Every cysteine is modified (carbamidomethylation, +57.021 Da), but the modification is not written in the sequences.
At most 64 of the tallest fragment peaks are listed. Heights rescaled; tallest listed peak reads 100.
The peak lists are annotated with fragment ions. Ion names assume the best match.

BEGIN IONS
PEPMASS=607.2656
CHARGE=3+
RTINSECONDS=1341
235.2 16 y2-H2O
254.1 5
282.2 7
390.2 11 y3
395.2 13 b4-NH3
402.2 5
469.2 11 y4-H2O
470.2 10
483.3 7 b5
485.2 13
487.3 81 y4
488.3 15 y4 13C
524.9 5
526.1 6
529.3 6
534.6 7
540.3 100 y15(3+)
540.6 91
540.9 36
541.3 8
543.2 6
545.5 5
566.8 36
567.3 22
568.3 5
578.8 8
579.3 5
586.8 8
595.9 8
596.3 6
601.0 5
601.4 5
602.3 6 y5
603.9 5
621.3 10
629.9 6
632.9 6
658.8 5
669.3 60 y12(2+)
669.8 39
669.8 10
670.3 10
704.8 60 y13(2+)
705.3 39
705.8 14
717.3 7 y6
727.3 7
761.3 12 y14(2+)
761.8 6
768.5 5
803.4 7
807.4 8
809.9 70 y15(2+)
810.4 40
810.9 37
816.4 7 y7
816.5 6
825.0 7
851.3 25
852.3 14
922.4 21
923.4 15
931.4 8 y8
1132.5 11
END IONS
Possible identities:
1) SNPLAPDGHDVDDPHSF - very strong, 99%
Modifications: none; Elemental formula: C78H110N22O29; Calculated mass: 1818.7809 Da; Mass error: -3.3 ppm; Explained intensity: 42%; Bond coverage: 10 of 16; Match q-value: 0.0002; Order taken from the database: S1-N2, P6-H9, H15-F17

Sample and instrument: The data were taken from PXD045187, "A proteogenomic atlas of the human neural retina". The specimen is from Homo sapiens. Sample details: material: neural retina; clinical group: healthy (no visual impairment). The protein sample was treated with chymotrypsin for digestion. Instrument used: timsTOF Pro 2. The fragment scans are low resolution (about ±0.5 m/z).